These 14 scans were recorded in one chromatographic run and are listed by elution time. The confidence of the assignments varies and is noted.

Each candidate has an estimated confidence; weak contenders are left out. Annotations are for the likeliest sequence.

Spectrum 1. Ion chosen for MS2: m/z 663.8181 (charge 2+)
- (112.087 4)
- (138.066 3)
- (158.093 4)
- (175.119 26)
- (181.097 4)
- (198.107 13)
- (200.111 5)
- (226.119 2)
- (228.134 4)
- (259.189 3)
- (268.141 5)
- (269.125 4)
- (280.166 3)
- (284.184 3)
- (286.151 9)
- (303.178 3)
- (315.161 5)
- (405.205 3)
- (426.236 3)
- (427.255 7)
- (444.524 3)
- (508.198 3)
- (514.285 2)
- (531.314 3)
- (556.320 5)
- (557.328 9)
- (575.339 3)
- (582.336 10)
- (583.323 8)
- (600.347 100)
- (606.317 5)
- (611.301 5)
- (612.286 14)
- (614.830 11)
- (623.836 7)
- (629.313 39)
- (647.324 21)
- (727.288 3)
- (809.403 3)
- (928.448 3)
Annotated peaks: 175.119 y1, 303.178 y2, 600.347 y5, 727.288 b5, 158.093 y1-NH3, 286.151 y2-NH3, 582.336 y5-H2O, 583.323 y5-NH3, 928.448 y9-H3PO4, 427.255 b3-H3PO4, 514.285 b4-H3PO4, 629.313 b5-H3PO4, 315.161 b5-H3PO4^2, 614.830 precursor-H3PO4^2, 228.134 internal VQ, 426.236 internal PTVQ, 112.087 Imm-R-NH3
Peptide call: (+144.10)-RGS(+79.97)SDPTVQR - 75%; (+144.10)-RGSS(+79.97)DPTVQR - 20%
Same sequence; the site is what is uncertain.

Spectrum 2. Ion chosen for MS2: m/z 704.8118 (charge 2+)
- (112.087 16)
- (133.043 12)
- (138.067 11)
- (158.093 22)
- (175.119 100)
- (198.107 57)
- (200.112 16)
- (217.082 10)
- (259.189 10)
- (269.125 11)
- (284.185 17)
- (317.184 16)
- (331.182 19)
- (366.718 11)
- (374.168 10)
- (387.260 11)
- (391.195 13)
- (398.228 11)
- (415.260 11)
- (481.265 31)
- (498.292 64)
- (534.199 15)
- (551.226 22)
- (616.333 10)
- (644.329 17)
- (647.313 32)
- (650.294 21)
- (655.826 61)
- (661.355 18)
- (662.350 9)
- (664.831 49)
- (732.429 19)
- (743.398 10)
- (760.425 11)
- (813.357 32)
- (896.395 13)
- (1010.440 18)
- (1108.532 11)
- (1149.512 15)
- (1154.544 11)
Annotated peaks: 175.119 y1, 391.195 y3, 551.226 y4, 650.294 y5, 813.357 y6, 158.093 y1-NH3, 374.168 y3-NH3, 534.199 y4-NH3, 896.395 y7-H3PO4, 1010.440 y8-H3PO4, 398.228 b2-NH3, 498.292 b3-H3PO4, 661.355 b4-H3PO4, 331.182 b4-H3PO4^2, 760.425 b5-H3PO4, 387.260 a2, 655.826 precursor-H3PO4^2, 217.082 internal SE, 112.087 Imm-R-NH3, 133.043 Imm-C(cam), 662.350 b4-H3PO4+i
Peptide call: (+144.10)-RNT(+79.97)YVC(+57.02)SER - 99%
PTMs: an iTRAQ 4-plex tag on the N-terminus, phosphorylation on T3 and carbamidomethylation on C6
Molecular formula: C51[13C]3H90N18[15N]O21PS
Monoisotopic mass: 1407.6088 Da
Backbone bonds with an ion: 5 of 8

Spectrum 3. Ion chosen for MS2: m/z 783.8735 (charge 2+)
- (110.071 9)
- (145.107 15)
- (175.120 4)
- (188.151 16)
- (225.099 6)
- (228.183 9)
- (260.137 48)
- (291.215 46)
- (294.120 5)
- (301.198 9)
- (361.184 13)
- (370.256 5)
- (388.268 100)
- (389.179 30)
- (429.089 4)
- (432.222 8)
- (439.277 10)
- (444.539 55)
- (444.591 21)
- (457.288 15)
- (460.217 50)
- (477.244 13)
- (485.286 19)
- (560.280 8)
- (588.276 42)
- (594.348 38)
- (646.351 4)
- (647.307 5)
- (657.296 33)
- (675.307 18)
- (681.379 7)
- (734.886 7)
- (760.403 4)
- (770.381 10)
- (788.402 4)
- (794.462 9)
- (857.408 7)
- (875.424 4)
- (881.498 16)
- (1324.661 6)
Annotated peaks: 291.215 y1, 388.268 y2, 260.137 b1, 389.179 b2, 460.217 b3, 588.276 b4, 675.307 b5, 875.424 b7, 370.256 y2-H2O, 457.288 y3-H3PO4, 594.348 y4-H3PO4, 681.379 y5-H3PO4, 794.462 y6-H3PO4, 881.498 y7-H3PO4, 657.296 b5-H2O, 770.381 b6-H2O, 857.408 b7-H2O, 361.184 a2, 432.222 a3, 560.280 a4, 647.307 a5, 734.886 precursor-H3PO4^2, 225.099 internal SH, 110.071 Imm-H, 145.107 cleaved tag
Peptide call: (+144.10)-DEAQSLSHS(+79.97)PK(+144.10) - 99%
PTMs: an iTRAQ 4-plex tag on the N-terminus, phosphorylation on S9 and an iTRAQ 4-plex tag on K11
Molecular formula: C57[13C]6H104N17[15N]2O25P
Monoisotopic mass: 1565.7330 Da
Backbone bonds with an ion: 8 of 10

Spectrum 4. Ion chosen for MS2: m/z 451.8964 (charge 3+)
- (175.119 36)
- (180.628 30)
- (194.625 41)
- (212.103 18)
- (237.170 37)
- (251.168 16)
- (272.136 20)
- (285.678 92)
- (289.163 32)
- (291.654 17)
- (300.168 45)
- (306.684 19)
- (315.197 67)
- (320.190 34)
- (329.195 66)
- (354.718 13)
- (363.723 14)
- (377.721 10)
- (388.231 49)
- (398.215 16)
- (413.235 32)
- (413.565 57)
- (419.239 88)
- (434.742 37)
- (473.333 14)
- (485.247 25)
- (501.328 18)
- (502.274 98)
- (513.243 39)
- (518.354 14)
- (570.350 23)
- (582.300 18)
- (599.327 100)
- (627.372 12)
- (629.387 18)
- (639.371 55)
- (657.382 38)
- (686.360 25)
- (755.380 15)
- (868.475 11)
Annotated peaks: 175.119 y1, 289.163 y2, 502.274 y4, 599.327 y5, 300.168 y5^2, 686.360 y6, 194.625 b2^2, 501.328 b3, 251.168 b3^2, 272.136 y2-NH3, 485.247 y4-NH3, 582.300 y5-NH3, 291.654 y5-NH3^2, 570.350 b4-H3PO4, 285.678 b4-H3PO4^2, 657.382 b5-H3PO4, 329.195 b5-H3PO4^2, 377.721 b6-H3PO4^2, 868.475 b7-H3PO4, 434.742 b7-H3PO4^2, 473.333 a3, 419.239 precursor-H3PO4^3, 212.103 internal PN
Peptide call: (+144.10)-RSIS(+79.97)SPNVNR - 95%
PTMs: an iTRAQ 4-plex tag on the N-terminus and phosphorylation on S4
Molecular formula: C49[13C]3H93N19[15N]O20P
Monoisotopic mass: 1352.6684 Da
Backbone bonds with an ion: 7 of 9

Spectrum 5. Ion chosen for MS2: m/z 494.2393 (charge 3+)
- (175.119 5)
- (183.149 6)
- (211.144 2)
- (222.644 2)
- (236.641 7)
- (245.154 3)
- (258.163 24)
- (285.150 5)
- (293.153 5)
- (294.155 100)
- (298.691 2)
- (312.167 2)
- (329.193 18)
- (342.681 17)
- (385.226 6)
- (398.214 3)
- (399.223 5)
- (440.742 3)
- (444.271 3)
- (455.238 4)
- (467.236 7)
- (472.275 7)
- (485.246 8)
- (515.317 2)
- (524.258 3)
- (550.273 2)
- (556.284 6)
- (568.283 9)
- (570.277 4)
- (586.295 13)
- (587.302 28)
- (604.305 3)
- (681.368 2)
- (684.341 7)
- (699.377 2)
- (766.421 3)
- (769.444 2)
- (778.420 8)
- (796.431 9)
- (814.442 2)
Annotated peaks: 175.119 y1, 329.193 y3, 472.275 b3, 236.641 b3^2, 587.302 b4, 294.155 b4^2, 342.681 b5^2, 399.223 b6^2, 312.167 y3-NH3, 398.214 y4-H3PO4, 485.246 y5-H3PO4, 586.295 y6-H3PO4, 699.377 y7-H3PO4, 796.431 y8-H3PO4, 570.277 b4-NH3, 285.150 b4-H2O^2, 440.742 b7-H2O^2, 183.149 internal PL-CO, 211.144 internal PL
Peptide call: (+144.10)-RGNDPLTSS(+79.97)PGR - 85%; (+144.10)-RGNDPLT(+79.97)SSPGR - 5%; (+144.10)-RGNDPLTS(+79.97)SPGR - 5%
Same sequence; the site is what is uncertain.
PTMs: an iTRAQ 4-plex tag on the N-terminus and phosphorylation on S9
Molecular formula: C54[13C]3H98N20[15N]O23P
Monoisotopic mass: 1479.6953 Da
Backbone bonds with an ion: 6 of 11

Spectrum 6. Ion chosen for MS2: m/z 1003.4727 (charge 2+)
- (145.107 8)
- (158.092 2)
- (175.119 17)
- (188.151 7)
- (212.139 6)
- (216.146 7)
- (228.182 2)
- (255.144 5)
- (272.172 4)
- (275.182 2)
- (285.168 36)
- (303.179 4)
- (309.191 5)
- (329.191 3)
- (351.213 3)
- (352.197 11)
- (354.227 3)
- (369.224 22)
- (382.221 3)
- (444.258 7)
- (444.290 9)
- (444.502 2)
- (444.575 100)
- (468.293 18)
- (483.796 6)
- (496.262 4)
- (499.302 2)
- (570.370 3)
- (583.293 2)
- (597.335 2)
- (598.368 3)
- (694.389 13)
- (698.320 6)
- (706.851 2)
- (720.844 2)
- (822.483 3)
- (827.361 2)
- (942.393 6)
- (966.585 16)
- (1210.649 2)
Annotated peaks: 175.119 y1, 272.172 y2, 369.224 y3, 468.293 y4, 597.335 y5, 694.389 y6, 966.585 y7, 483.796 y7^2, 1210.649 y9, 216.146 b1, 158.092 y1-NH3, 255.144 y2-NH3, 351.213 y3-H2O, 352.197 y3-NH3, 285.168 b2-H3PO4, 382.221 b3-H3PO4, 496.262 b4-H3PO4, 583.293 b5-H3PO4, 698.320 b6-H3PO4, 827.361 b7-H3PO4, 942.393 b8-H3PO4, 720.844 b11-H3PO4^2, 188.151 a1, 499.302 internal K(+144.10)PE, 598.368 internal K(+144.10)PEV, 145.107 cleaved tag
Peptide call: (+144.10)-AS(+79.97)PNSDEDK(+144.10)PEVPPR - 98%
PTMs: an iTRAQ 4-plex tag on the N-terminus, phosphorylation on S2 and an iTRAQ 4-plex tag on K9
Molecular formula: C76[13C]6H133N22[15N]2O32P
Monoisotopic mass: 2004.9397 Da
Backbone bonds with an ion: 9 of 14

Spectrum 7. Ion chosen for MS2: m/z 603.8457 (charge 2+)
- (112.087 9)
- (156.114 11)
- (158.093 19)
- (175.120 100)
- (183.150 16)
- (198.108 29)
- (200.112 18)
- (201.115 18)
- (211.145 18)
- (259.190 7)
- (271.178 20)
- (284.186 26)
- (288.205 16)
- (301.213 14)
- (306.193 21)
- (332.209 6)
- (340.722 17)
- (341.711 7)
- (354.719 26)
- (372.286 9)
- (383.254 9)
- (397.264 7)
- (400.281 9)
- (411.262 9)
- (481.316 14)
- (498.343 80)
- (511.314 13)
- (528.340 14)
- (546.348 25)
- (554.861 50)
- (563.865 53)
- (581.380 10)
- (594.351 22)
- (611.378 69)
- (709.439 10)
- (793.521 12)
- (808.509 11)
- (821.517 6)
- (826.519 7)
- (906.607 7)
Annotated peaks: 175.120 y1, 288.205 y2, 498.343 y4, 301.213 b1, 400.281 b2, 528.340 b3, 158.093 y1-NH3, 271.178 y2-NH3, 481.316 y4-NH3, 581.380 y5-H3PO4, 709.439 y6-H3PO4, 808.509 y7-H3PO4, 383.254 b2-NH3, 511.314 b3-NH3, 611.378 b4-H3PO4, 306.193 b4-H3PO4^2, 354.719 b5-H3PO4^2, 821.517 b6-H3PO4, 411.262 b6-H3PO4^2, 372.286 a2, 554.861 precursor-H3PO4^2, 183.150 internal PL-CO, 211.145 internal PL, 112.087 Imm-R-NH3
Peptide call: (+144.10)-RVQT(+79.97)PLLR - 99%
PTMs: an iTRAQ 4-plex tag on the N-terminus and phosphorylation on T4
Molecular formula: C47[13C]3H92N16[15N]O15P
Monoisotopic mass: 1205.6767 Da
Backbone bonds with an ion: 6 of 7

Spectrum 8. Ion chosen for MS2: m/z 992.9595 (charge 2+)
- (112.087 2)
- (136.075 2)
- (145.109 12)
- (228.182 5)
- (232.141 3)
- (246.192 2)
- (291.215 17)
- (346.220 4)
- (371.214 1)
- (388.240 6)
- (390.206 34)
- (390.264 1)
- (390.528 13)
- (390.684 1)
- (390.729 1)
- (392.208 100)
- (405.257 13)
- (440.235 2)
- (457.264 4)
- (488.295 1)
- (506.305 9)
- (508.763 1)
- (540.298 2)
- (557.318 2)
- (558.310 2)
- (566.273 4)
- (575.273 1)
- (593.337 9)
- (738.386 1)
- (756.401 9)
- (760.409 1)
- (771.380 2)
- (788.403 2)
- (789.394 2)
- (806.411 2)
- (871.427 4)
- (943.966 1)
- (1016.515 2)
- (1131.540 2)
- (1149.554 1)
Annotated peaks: 291.215 y1, 405.257 y2, 506.305 y3, 593.337 y4, 756.401 y5, 871.427 y6, 232.141 b1, 388.240 b2, 488.295 y3-H2O, 738.386 y5-H2O, 371.214 b2-NH3, 457.264 b3-H3PO4, 558.310 b4-H3PO4, 788.403 b6-H3PO4, 1016.515 b8-H3PO4, 508.763 b8-H3PO4^2, 1131.540 b9-H3PO4, 566.273 b9-H3PO4^2, 943.966 precursor-H3PO4^2, 112.087 Imm-R-NH3, 136.075 Imm-Y, 145.109 cleaved tag, 789.394 b6-H3PO4+i
Peptide call: (+144.10)-SRS(+79.97)TTELDDYSTNK(+144.10) - 75%; (+144.10)-SRST(+79.97)TELDDYSTNK(+144.10) - 15%; (+144.10)-SRSTT(+79.97)ELDDYSTNK(+144.10) - 10%
Same sequence; the site is what is uncertain.

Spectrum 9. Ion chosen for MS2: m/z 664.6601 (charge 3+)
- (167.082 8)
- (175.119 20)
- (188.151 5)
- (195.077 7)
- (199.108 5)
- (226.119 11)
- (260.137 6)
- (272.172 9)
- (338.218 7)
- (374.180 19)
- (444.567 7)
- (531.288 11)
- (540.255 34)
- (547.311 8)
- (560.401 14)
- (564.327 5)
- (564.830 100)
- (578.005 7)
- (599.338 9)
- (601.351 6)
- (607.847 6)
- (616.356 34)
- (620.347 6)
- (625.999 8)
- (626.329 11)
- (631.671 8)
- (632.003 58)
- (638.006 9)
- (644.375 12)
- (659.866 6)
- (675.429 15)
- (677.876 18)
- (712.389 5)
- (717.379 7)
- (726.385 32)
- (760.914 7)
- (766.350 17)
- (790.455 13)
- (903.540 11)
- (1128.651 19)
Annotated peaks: 175.119 y1, 560.401 y3, 675.429 y4, 338.218 y4^2, 790.455 y5, 903.540 y6, 1128.651 y8, 564.830 y8^2, 677.876 y10^2, 260.137 b1, 374.180 b2, 620.347 y9-H2O^2, 712.389 y11-H3PO4^2, 760.914 y12-H3PO4^2, 540.255 b4-H3PO4, 766.350 b6-H3PO4, 632.003 precursor-H3PO4^3, 226.119 internal PQ
Peptide call: (+144.10)-DNPS(+79.97)PEPQLDDIK(+144.10)R - 99%
PTMs: an iTRAQ 4-plex tag on the N-terminus, phosphorylation on S4 and an iTRAQ 4-plex tag on K13
Molecular formula: C76[13C]6H135N22[15N]2O31P
Monoisotopic mass: 1990.9605 Da
Backbone bonds with an ion: 9 of 13

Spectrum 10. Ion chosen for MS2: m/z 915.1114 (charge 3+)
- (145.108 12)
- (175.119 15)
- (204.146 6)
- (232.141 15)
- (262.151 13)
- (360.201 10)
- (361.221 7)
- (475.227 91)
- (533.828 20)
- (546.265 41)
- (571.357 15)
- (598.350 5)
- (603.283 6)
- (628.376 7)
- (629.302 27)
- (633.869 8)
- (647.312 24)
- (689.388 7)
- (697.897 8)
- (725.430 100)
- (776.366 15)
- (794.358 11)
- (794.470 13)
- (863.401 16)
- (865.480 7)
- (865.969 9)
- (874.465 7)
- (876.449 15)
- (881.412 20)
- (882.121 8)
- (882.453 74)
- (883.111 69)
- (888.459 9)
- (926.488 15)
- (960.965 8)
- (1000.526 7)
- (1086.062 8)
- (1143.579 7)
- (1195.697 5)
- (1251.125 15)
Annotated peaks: 175.119 y1, 262.151 y2, 361.221 y3, 571.357 y5, 628.376 y6, 725.430 y7, 232.141 b1, 360.201 b2, 475.227 b3, 546.265 b4, 647.312 b5, 881.412 b7, 533.828 y9-H3PO4^2, 1195.697 y10-H3PO4, 598.350 y10-H3PO4^2, 633.869 y11-H3PO4^2, 697.897 y12-H3PO4^2, 1086.062 y20-H3PO4^2, 1143.579 y21-H3PO4^2, 629.302 b5-H2O, 776.366 b6-H2O, 863.401 b7-H2O, 960.965 b16-H3PO4^2, 204.146 a1, 882.453 precursor-H3PO4^3, 145.108 cleaved tag
Peptide call: (+144.10)-SQDATFSPGSEQAEK(+144.10)S(+79.97)PGPIVSR - 99%
PTMs: an iTRAQ 4-plex tag on the N-terminus, an iTRAQ 4-plex tag on K15 and phosphorylation on S16
Molecular formula: C108[13C]6H184N31[15N]2O43P
Monoisotopic mass: 2742.3105 Da
Backbone bonds with an ion: 12 of 22

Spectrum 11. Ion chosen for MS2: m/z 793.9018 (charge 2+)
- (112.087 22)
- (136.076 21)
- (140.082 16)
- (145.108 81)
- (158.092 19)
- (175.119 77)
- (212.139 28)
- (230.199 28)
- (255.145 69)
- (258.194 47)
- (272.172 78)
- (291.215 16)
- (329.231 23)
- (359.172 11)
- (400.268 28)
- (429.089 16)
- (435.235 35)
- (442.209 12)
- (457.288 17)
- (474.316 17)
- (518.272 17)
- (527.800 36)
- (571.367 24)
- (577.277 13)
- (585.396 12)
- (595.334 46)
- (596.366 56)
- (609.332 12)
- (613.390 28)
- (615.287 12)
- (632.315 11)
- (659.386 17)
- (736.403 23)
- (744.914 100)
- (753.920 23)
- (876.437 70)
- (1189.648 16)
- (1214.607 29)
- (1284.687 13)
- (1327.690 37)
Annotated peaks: 175.119 y1, 272.172 y2, 435.235 y3, 258.194 b1, 329.231 b2, 400.268 b3, 457.288 b4, 613.390 b5, 158.092 y1-NH3, 255.145 y2-NH3, 518.272 y4-H3PO4, 632.315 y5-H3PO4, 876.437 y7-H3PO4, 596.366 b5-NH3, 527.800 b9-H3PO4^2, 609.332 b10-H3PO4^2, 230.199 a1, 585.396 a5, 744.914 precursor-H3PO4^2, 359.172 internal PFN, 112.087 Imm-R-NH3, 136.076 Imm-Y, 145.108 cleaved tag
Peptide call: (+144.10)-LAAGRPFNT(+79.97)YPR - 99%
PTMs: an iTRAQ 4-plex tag on the N-terminus and phosphorylation on T9
Molecular formula: C66[13C]3H108N20[15N]O20P
Monoisotopic mass: 1585.7888 Da
Backbone bonds with an ion: 8 of 11

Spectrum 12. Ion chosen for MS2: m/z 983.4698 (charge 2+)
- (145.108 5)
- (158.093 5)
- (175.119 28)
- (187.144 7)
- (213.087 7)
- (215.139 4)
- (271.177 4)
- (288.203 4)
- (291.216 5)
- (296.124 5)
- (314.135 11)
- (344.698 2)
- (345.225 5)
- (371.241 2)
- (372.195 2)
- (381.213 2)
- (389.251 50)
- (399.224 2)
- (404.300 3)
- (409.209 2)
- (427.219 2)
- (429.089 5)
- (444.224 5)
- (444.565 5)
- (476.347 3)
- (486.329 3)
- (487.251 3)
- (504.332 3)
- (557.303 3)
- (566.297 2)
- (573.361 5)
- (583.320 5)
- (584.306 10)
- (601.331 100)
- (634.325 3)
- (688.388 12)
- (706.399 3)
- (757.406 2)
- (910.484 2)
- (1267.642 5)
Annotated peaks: 175.119 y1, 288.203 y2, 389.251 y3, 601.331 y5, 706.399 b4, 158.093 y1-NH3, 271.177 y2-NH3, 371.241 y3-H2O, 487.251 y4-NH3, 583.320 y5-H2O, 584.306 y5-NH3, 486.329 b2-H2O, 573.361 b3-H2O, 688.388 b4-H2O, 1267.642 b9-H3PO4, 634.325 b9-H3PO4^2, 476.347 a2, 187.144 internal TL-CO, 213.087 internal DP, 215.139 internal TL, 296.124 internal PDT-H2O, 314.135 internal PDT, 427.219 internal TLDP, 145.108 cleaved tag
Peptide call: (+144.10)-SK(+144.10)SDS(+79.97)YTLDPDTLR - 35%; (+144.10)-SK(+144.10)S(+79.97)DSYTLDPDTLR - 35%; (+144.10)-SK(+144.10)SDSYT(+79.97)LDPDTLR - 20%; something unlisted - 10%
Same sequence; the site is what is uncertain.

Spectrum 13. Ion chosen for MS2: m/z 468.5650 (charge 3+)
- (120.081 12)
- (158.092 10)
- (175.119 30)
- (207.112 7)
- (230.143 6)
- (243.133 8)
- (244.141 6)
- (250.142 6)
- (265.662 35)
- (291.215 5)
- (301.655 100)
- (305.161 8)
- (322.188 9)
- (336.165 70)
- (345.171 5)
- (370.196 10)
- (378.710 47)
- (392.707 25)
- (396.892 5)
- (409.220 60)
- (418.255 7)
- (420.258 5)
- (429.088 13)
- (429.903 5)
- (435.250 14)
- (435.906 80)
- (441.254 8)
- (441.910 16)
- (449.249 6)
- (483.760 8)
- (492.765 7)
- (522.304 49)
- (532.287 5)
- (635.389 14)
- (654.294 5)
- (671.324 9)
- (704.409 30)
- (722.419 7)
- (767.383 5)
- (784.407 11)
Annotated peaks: nothing assigned
Peptide call: no confident match

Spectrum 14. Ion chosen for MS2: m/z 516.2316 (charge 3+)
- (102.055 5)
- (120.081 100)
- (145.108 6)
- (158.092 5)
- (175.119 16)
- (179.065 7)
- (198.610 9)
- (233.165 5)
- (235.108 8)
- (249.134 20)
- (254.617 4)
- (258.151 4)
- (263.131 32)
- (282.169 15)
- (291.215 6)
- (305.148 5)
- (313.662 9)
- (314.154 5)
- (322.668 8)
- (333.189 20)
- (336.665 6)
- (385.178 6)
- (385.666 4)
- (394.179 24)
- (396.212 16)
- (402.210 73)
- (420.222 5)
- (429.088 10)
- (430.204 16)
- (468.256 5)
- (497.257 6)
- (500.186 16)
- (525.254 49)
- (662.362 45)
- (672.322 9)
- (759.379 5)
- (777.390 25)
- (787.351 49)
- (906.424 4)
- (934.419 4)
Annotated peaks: 175.119 y1, 333.189 y3, 500.186 y4, 282.169 b1, 396.212 b2, 198.610 b2^2, 525.254 b3, 263.131 b3^2, 672.322 b4, 336.665 b4^2, 787.351 b5, 394.179 b5^2, 934.419 b6, 158.092 y1-NH3, 402.210 y4-H3PO4, 662.362 y6-H3PO4, 777.390 y7-H3PO4, 254.617 b3-NH3^2, 385.666 b5-NH3^2, 497.257 a3, 906.424 a6, 102.055 Imm-E, 120.081 Imm-F, 145.108 cleaved tag
Peptide call: (+144.10)-HNEFDFIS(+79.97)GTR - 98%
PTMs: an iTRAQ 4-plex tag on the N-terminus and phosphorylation on S8
Molecular formula: C62[13C]3H96N18[15N]O23P
Monoisotopic mass: 1545.6735 Da
Backbone bonds with an ion: 9 of 10

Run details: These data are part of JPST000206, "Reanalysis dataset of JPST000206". Origin (species): Homo sapiens. Experimental condition: strain: HCT116; material: cells; extract: IMAC phosphopeptide enrichment; itraq mix: metastatic clone (116, 117) and non-metastatic parent clone (114, 115). Protease: trypsin. The instrument was LTQ Orbitrap Velos.